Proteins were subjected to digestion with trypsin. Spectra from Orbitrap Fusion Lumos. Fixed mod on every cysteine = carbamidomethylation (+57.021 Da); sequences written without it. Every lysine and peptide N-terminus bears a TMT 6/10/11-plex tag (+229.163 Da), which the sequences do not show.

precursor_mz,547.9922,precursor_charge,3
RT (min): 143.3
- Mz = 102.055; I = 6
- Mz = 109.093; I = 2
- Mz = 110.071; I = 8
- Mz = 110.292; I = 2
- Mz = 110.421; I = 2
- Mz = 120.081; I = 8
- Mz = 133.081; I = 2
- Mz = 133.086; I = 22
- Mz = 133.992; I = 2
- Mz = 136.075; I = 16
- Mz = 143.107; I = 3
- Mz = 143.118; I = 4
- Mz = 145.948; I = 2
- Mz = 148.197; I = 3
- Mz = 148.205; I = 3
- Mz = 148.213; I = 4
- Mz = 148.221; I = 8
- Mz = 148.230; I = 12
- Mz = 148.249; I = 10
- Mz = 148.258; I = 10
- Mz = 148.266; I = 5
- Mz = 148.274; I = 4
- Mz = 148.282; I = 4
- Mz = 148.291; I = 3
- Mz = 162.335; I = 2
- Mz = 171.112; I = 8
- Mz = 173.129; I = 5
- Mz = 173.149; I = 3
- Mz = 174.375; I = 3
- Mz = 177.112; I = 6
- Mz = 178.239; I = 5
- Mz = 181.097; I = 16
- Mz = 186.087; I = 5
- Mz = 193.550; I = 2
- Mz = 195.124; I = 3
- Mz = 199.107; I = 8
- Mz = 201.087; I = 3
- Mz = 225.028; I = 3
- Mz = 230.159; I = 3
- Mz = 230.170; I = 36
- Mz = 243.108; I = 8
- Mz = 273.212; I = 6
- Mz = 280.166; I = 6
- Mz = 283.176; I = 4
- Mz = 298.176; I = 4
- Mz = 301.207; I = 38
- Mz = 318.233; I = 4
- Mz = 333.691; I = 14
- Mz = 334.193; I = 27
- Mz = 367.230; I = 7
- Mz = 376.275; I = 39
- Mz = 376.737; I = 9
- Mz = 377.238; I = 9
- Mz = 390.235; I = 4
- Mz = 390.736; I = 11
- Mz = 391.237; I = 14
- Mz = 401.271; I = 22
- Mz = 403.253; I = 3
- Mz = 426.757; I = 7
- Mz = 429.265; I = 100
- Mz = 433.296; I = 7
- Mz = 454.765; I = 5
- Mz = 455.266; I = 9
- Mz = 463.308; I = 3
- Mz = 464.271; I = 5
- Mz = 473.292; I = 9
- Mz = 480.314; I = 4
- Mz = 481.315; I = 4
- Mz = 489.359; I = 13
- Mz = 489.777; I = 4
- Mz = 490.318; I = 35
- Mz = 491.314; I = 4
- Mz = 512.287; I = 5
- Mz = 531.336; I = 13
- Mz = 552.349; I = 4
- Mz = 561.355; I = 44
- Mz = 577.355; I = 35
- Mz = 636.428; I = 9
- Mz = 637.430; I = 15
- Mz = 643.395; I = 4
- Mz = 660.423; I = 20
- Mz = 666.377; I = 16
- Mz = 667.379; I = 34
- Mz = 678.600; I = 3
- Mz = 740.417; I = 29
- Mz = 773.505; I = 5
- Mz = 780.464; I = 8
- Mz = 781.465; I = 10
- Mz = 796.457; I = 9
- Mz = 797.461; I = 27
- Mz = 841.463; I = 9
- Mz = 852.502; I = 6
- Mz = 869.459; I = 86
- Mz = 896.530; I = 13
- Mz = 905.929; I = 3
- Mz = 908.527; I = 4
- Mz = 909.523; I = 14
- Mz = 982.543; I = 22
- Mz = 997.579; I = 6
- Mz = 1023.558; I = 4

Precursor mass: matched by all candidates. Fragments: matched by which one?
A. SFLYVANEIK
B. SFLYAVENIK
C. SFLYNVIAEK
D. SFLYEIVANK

Option D.

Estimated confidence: very strong, 98%
Assigned peaks:
mz,ion
376.275,y1+ +K
490.318,y2+ +N
561.355,y3+ +A
660.423,y4+ +V
773.505,y5+ +I
464.271,b2+ +SF
577.355,b3+ +L
740.417,b4+ +Y
869.459,b5+ +E
982.543,b6+ +I
473.292,y2-NH3+
643.395,y4-NH3+
841.463,a5+
102.055,immonium E
120.081,immonium F
136.075,immonium Y
230.170,whole tag